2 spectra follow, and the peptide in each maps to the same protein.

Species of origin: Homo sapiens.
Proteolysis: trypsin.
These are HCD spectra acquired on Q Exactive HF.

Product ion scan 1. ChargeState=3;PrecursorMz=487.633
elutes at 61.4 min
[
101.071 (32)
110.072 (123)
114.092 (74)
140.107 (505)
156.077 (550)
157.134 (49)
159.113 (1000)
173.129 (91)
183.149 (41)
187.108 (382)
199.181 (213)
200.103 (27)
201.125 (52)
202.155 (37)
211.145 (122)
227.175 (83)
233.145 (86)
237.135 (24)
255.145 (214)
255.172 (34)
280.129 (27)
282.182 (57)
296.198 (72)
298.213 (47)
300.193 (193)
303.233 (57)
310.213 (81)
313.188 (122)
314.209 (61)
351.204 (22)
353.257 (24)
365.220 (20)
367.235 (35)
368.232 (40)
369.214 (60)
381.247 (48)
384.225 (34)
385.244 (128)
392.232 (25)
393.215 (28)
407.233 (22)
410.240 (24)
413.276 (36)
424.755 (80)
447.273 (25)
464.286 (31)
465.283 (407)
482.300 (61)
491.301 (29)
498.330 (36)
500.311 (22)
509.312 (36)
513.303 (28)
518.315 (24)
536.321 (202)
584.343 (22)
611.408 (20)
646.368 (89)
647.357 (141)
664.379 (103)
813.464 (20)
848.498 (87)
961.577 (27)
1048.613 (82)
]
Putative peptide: SVLISLK(+56.03)QAPLVH
Chance of being right: 0.90
Labelled peaks:
[
101.071 (32) imm. Q
110.072 (123) imm. H
114.092 (74) ?
140.107 (505) ?
156.077 (550) y1
157.134 (49) ?
159.113 (1000) a2
173.129 (91) internal-IS-28
183.149 (41) internal-PL-28
187.108 (382) b2
199.181 (213) internal-LI-28
200.103 (27) internal-QA
201.125 (52) internal-IS
202.155 (37) ?
211.145 (122) internal-PL
227.175 (83) internal-LI
233.145 (86) y4^2+
237.135 (24) y2-18
255.145 (214) y2
255.172 (34) ?
280.129 (27) ?
282.182 (57) b3-18
296.198 (72) internal-LIS-18
298.213 (47) internal-LK(+56.03)
300.193 (193) b3
303.233 (57) ?
310.213 (81) internal-PLV
313.188 (122) internal-K(+56.03)Q
314.209 (61) internal-LIS
351.204 (22) ?
353.257 (24) ?
365.220 (20) ?
367.235 (35) internal-SLK(+56.03)-18
368.232 (40) y3
369.214 (60) ?
381.247 (48) ?
384.225 (34) internal-K(+56.03)QA
385.244 (128) internal-SLK(+56.03)
392.232 (25) ?
393.215 (28) ?
407.233 (22) ?
410.240 (24) internal-QAPL
413.276 (36) b4
424.755 (80) y7^2+
447.273 (25) y4-18
464.286 (31) ?
465.283 (407) y4
482.300 (61) b5-18
491.301 (29) ?
498.330 (36) internal-ISLK(+56.03)
500.311 (22) b5
509.312 (36) ?
513.303 (28) internal-SLK(+56.03)Q
518.315 (24) ?
536.321 (202) y5
584.343 (22) ?
611.408 (20) ?
646.368 (89) ?
647.357 (141) y6-17
664.379 (103) y6
813.464 (20) ?
848.498 (87) y7
961.577 (27) y8
1048.613 (82) y9
]

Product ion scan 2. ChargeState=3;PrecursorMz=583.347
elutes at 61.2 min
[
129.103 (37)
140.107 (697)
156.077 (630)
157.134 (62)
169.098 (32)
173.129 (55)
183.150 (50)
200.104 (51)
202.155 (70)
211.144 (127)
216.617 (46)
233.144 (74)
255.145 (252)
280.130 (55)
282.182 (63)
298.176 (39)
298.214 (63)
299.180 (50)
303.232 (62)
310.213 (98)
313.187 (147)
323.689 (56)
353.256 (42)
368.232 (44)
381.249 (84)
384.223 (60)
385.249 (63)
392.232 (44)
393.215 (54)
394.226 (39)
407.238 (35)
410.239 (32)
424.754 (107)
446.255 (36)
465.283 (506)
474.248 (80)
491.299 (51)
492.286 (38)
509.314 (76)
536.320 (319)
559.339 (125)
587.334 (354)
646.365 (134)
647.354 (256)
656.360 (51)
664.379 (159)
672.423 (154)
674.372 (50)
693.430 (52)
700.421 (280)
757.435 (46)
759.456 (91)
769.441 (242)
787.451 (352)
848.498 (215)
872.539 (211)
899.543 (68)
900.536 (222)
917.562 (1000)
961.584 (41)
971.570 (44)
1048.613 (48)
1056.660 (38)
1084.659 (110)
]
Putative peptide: MRSVLISLK(+56.03)QAPLVH
Chance of being right: 0.90
Labelled peaks:
[
129.103 (37) ?
140.107 (697) ?
156.077 (630) y1
157.134 (62) ?
169.098 (32) internal-AP
173.129 (55) ?
183.150 (50) internal-PL-28
200.104 (51) internal-QA
202.155 (70) ?
211.144 (127) internal-PL
216.617 (46) ?
233.144 (74) y4^2+
255.145 (252) y2
280.130 (55) ?
282.182 (63) internal-APL
298.176 (39) ?
298.214 (63) internal-LK(+56.03)
299.180 (50) ?
303.232 (62) ?
310.213 (98) internal-PLV
313.187 (147) internal-K(+56.03)Q
323.689 (56) ?
353.256 (42) ?
368.232 (44) y3
381.249 (84) internal-APLV
384.223 (60) internal-K(+56.03)QA
385.249 (63) ?
392.232 (44) ?
393.215 (54) ?
394.226 (39) b7^2+
407.238 (35) ?
410.239 (32) internal-QAPL
424.754 (107) y7^2+
446.255 (36) a4
465.283 (506) y4
474.248 (80) b4
491.299 (51) ?
492.286 (38) ?
509.314 (76) ?
536.320 (319) y5
559.339 (125) a5
587.334 (354) b5
646.365 (134) ?
647.354 (256) y6-17
656.360 (51) ?
664.379 (159) y6
672.423 (154) a6
674.372 (50) ?
693.430 (52) ?
700.421 (280) b6
757.435 (46) ?
759.456 (91) a7
769.441 (242) b7-18
787.451 (352) b7
848.498 (215) y7
872.539 (211) a8
899.543 (68) ?
900.536 (222) b8
917.562 (1000) ?
961.584 (41) y8
971.570 (44) ?
1048.613 (48) y9
1056.660 (38) a9
1084.659 (110) b9
]

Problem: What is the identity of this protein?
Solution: Clathrin light chain A (CLTA, P09496).

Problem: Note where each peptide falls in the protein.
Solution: MRSVLISLKQAPLVH (234-248), SVLISLKQAPLVH (236-248).

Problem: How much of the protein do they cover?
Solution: Coverage: 15 of 248 residues, 6%.